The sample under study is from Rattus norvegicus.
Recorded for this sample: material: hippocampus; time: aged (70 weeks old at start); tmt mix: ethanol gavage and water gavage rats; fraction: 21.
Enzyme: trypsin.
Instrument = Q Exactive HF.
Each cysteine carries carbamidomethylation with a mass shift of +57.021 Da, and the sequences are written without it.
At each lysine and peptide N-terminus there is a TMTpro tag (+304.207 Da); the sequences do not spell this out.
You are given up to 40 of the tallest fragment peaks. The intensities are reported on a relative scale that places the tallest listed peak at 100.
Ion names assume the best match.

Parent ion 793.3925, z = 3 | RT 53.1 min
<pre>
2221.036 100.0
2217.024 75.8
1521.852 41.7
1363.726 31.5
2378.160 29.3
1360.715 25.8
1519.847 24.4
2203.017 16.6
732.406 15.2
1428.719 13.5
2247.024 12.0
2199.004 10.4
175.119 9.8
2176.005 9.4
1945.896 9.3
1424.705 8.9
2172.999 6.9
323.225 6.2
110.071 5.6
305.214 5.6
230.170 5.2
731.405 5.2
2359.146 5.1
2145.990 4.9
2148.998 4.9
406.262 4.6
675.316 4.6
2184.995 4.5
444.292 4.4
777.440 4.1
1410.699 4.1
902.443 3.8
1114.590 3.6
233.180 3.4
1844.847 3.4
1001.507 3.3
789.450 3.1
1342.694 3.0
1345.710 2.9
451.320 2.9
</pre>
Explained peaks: 175.119 [y1 +R], 675.316 [y9], 902.443 [y11 +QV], 1844.847 [y21], 1945.896 [y22 +T], 777.440 [b5], 2378.160 [precursor], 305.214 [intact tag]
Ranking:
1) QTTAAAAATFSEQVGGGSGGAGR plus a sodium ion in place of a proton (+21.982 Da), site not determined, 0.40
Observed mass: 2377.156 Da